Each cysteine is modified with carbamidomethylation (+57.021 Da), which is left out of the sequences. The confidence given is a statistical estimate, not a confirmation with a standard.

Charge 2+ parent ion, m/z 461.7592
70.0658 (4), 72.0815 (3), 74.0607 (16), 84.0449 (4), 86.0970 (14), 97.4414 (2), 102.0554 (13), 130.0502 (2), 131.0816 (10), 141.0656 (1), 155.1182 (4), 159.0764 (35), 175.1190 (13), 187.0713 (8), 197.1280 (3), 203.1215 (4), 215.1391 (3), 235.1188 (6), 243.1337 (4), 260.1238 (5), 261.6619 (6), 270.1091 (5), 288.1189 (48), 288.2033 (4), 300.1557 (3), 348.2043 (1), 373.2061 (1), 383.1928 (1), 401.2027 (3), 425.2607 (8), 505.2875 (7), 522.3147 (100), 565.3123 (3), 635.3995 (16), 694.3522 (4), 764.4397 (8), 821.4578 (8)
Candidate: TGELPHLR (firm, 99%)
PTMs: none | Precursor error: +0.7 ppm | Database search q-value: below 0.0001 | Protein: Unconventional myosin-Va (Myo5a, Q99104) | Precursor neutral mass: 921.504 Da | Order not fixed by the main ion series: none
Explained peaks:
70.0658 4 P immonium
72.0815 3 ?
74.0607 16 a1+
84.0449 4 E-H2O immonium
86.0970 14 L/I immonium
97.4414 2 ?
102.0554 13 E immonium
130.0502 2 ?
131.0816 10 a2+
141.0656 1 b2-H2O+
155.1182 4 ?
159.0764 35 b2+
175.1190 13 y1+
187.0713 8 internal GE
197.1280 3 ?
203.1215 4 ?
215.1391 3 internal EL-CO
235.1188 6 internal PH
243.1337 4 internal EL
260.1238 5 a3+
261.6619 6 y4++
270.1091 5 b3-H2O+
288.1189 48 b3+
288.2033 4 y2+
300.1557 3 internal GEL
348.2043 1 internal LPH
373.2061 1 a4+
383.1928 1 b4-H2O+
401.2027 3 b4+
425.2607 8 y3+
505.2875 7 y4-NH3+
522.3147 100 y4+
565.3123 3 ?
635.3995 16 y5+
694.3522 4 ?
764.4397 8 y6+
821.4578 8 y7+

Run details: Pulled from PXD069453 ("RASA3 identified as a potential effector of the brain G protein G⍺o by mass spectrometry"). Sampled organism(s): Mus musculus. The peptides result from digestion with trypsin. These spectra were measured on Q Exactive Plus.